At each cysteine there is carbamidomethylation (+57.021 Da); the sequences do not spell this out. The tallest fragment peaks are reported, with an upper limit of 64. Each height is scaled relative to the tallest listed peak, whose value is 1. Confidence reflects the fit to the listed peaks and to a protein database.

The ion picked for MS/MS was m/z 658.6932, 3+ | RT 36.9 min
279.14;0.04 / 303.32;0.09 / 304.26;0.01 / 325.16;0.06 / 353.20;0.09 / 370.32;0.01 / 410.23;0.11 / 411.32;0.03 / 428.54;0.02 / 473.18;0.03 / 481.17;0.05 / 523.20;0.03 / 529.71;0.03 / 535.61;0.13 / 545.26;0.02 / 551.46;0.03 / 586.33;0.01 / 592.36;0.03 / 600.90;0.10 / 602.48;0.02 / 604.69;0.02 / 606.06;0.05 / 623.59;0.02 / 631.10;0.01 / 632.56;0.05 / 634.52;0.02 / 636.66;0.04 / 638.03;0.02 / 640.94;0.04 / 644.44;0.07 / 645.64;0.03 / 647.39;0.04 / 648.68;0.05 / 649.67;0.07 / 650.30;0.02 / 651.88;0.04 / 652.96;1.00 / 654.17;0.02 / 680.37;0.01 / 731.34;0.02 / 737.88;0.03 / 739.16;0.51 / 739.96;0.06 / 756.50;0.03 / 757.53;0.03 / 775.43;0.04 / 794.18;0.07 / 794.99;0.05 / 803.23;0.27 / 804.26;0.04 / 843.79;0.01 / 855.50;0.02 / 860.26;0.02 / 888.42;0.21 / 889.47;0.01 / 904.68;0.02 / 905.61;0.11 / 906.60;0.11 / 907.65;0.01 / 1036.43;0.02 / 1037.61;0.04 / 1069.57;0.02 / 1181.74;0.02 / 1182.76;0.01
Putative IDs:
1. QAGLQYIVNVIIDEDKR, highly likely, 90%
Modified residues: none | Chemical formula: C87H144N24O28 | Precursor mass error: -0.2 ppm | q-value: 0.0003 | Precursor neutral mass: 1973.058 Da | Order not fixed by the main ion series: Q1-L4, Y6-V8, N9-V10, I12-D15, K16-R17
Labelled peaks:
652.96 → precursor-H2O^3+
739.16 → y12^2+
803.23 → y13^2+
888.42 → y7
535.61 → y13^3+ or b10-NH3^2+
353.20 → b4-NH3
303.32 → y2
481.17 → b5-NH3
775.43 → y6
756.50 → b7-H2O
551.46 → y9^2+
1181.74 → b11-H2O
855.50 → b8-H2O
889.47 → y7 isotope
1182.76 → b11-H2O isotope

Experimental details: The sample under study is from Eubacterium limosum. Recorded for this sample: strain: ATCC 8486; genome: CP019962.1; material: cells; treatment: gamma-butyrobetaine as growth substrate; dose: 50 mM; medium: defined anaerobic low salt medium. Proteolytic enzyme: trypsin. Spectra from Orbitrap Fusion. Fragment masses are of low resolution, good to about 0.5 m/z.